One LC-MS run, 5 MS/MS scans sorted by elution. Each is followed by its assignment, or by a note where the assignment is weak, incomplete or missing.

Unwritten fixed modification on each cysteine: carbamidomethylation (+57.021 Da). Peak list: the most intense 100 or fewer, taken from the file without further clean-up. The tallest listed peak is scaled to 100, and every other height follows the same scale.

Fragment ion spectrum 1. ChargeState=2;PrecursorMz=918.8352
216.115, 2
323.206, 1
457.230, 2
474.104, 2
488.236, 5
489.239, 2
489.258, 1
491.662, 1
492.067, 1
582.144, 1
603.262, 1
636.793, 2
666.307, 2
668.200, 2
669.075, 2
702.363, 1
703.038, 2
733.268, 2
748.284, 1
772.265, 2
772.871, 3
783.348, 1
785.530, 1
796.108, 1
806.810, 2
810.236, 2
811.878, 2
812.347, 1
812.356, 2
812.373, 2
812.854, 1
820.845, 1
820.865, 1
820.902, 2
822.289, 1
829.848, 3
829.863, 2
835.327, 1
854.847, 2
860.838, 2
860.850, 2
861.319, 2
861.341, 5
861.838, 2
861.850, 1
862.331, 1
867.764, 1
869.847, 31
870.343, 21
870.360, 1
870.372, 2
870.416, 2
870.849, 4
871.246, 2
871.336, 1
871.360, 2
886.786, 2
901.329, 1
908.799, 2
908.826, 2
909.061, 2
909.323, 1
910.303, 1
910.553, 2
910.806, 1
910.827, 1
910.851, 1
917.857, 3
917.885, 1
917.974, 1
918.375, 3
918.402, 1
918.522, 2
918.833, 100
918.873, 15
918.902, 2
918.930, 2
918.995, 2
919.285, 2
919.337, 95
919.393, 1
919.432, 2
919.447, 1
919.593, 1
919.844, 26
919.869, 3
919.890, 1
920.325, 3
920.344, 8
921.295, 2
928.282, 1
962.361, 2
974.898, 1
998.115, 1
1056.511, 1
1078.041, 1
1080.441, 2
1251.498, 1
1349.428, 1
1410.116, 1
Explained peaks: none
Top candidate: no peptide assigned
Neutral mass: 1835.656 Da

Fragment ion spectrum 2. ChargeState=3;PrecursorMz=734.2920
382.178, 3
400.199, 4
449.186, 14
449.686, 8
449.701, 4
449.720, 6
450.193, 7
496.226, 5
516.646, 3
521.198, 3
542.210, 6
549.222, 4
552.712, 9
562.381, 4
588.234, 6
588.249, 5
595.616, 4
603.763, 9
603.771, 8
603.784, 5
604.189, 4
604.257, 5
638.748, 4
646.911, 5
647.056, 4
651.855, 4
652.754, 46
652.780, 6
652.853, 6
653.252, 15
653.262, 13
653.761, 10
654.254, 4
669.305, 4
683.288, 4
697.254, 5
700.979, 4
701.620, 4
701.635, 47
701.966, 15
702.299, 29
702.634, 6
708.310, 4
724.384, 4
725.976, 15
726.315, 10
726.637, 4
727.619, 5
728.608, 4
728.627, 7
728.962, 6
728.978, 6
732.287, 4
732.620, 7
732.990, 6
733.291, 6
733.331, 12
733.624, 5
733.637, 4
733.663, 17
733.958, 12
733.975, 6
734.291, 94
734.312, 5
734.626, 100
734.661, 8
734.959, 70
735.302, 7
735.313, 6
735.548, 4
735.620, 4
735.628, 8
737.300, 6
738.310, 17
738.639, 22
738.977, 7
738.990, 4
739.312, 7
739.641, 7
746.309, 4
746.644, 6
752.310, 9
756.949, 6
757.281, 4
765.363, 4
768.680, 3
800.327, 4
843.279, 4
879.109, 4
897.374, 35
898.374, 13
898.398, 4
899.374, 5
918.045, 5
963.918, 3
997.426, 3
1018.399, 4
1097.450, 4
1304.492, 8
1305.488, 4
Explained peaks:
ion	m/z
y7	800.327
y8 +P	897.374
y8^2+	449.186
y10 +AE	1097.450
y10^2+	549.222
b8^2+	552.712
b9^2+ +A	588.234
b10 +E	1304.492
b10^2+	652.754
y8-H3PO4^2+	400.199
b6-H3PO4^2+	382.178
b10-H3PO4^2+	603.763
prec-H3PO4^3+	701.635
prec-NH3^3+	728.608
prec^3+	734.291
y8^2+ 13C	449.686
b10^2+ 13C	653.252
prec-H3PO4^3+ 13C	701.966
prec-H3PO4^3+ 13C2	702.299
prec-H3PO4^3+ 13C3	702.634
prec^3+ 13C	734.626
prec^3+ 13C2	734.959
y8 13C	898.374
y8 13C2	899.374
b10 13C	1305.488
Top candidate: KRS(ph)ELS(ph)QDAEPAGS(ph)QETK
Match probability: 0.50
Neutral mass: 2199.854 Da

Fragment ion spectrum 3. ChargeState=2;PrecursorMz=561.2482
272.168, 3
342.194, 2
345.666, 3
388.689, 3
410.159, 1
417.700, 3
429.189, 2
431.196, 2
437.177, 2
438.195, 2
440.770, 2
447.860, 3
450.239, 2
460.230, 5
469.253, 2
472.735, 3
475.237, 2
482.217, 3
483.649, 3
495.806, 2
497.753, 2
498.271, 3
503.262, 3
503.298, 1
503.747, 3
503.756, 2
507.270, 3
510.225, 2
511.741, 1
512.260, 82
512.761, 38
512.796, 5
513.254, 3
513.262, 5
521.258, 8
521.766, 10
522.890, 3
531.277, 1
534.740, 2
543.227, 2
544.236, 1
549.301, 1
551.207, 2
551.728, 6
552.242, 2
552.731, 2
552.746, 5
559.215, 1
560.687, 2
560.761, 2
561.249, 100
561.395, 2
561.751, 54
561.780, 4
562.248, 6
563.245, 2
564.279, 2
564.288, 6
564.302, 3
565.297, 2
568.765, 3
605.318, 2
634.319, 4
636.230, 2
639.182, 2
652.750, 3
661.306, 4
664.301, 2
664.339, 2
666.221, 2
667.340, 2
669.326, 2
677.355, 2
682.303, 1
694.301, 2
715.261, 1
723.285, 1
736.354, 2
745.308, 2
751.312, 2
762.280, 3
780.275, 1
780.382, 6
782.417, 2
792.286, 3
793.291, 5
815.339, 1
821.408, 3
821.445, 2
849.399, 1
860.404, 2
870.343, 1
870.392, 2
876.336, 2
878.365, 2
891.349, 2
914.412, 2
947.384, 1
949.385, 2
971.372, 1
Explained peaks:
ion	m/z
y4	450.239
y5 +G	507.270
y6 +G	564.288
y8 +FS(ph)	878.365
b7^2+	410.159
b8 +G	876.336
b9 +A	947.384
y8-H3PO4	780.382
b4-H3PO4	460.230
b9-H3PO4	849.399
prec-H3PO4^2+	512.260
prec-H2O^2+	552.242
prec^2+	561.249
prec-H3PO4^2+ 13C	512.761
prec-H3PO4^2+ 13C2	513.262
prec^2+ 13C	561.751
prec^2+ 13C2	562.248
Top candidate: SRFS(ph)GGFGAR
Match probability: 0.80
Runners-up: S(ph)RFSGGFGAR (0.05)
Localization is not certain.
Neutral mass: 1120.482 Da

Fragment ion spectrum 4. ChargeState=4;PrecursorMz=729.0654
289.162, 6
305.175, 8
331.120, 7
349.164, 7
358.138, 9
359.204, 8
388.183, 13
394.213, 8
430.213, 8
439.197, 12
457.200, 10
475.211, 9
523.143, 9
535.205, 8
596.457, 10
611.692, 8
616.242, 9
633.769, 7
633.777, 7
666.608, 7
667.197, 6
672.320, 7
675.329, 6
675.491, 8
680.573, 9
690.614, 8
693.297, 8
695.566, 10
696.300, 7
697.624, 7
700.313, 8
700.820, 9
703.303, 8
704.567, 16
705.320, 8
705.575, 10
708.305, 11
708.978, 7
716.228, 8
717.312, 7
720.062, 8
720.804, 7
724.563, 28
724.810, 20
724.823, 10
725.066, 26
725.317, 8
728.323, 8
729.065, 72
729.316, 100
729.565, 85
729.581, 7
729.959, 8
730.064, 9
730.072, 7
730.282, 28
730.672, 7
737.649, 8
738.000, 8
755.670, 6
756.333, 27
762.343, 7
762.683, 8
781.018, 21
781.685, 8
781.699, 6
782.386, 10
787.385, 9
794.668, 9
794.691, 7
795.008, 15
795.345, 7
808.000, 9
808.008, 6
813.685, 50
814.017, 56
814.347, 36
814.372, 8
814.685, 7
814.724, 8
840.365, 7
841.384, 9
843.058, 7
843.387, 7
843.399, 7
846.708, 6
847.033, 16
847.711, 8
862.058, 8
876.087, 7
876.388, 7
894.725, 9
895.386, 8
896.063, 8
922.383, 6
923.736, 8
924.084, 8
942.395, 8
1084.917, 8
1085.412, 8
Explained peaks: none
Top candidate: no peptide assigned
Neutral mass: 2912.232 Da

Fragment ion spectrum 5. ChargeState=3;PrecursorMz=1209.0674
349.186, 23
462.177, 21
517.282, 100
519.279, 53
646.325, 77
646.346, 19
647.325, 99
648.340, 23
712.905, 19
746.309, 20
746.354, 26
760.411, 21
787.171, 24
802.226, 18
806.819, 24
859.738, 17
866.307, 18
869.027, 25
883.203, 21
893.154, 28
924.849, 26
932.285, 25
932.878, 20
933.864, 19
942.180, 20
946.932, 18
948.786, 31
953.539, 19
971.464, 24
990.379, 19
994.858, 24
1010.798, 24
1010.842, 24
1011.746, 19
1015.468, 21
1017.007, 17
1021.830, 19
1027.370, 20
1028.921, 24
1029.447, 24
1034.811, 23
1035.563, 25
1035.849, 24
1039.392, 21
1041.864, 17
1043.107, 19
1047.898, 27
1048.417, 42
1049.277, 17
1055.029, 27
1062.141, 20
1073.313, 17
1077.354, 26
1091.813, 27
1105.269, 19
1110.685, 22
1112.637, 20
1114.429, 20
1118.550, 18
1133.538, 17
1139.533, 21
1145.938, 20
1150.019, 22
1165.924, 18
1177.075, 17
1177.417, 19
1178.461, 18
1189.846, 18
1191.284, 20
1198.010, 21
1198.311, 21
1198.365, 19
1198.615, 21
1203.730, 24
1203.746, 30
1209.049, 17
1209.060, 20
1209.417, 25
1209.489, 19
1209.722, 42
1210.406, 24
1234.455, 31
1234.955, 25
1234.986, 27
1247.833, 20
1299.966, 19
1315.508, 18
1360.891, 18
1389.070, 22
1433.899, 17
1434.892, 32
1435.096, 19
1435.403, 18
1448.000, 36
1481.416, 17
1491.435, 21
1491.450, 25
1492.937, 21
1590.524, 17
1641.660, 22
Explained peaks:
ion	m/z
y3 +AMK	349.186
y5 +PA	517.282
y6 +E	646.325
y13^2+	746.309
y16^2+ +EDE	932.878
y17^2+ +D	990.379
y18^2+ +D	1047.898
y21^2+ +DEE	1234.455
y18-NH3^2+	1039.392
y21^2+ 13C	1234.955
Top candidate: EEEDDDS(ph)EEDEEDDEDEDEDEDEIEPAAMK
Match probability: 0.90
Modified residues: phosphorylation on S7
Chemical formula: C136H198N31O81PS
Error: +0.5 ppm
Matched intensity: 15%
Neutral mass: 3624.180 Da
Specificity: one end was not made by the enzyme

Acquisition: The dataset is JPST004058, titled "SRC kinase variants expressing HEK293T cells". The sample is from Homo sapiens. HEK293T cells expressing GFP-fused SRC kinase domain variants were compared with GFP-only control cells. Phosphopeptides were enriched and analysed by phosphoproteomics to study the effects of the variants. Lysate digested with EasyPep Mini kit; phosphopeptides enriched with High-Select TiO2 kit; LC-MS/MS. The sample: strain: HEK293T; material: cell lysate; extract: TiO2 phosphopeptide enrichment. Digestion: trypsin.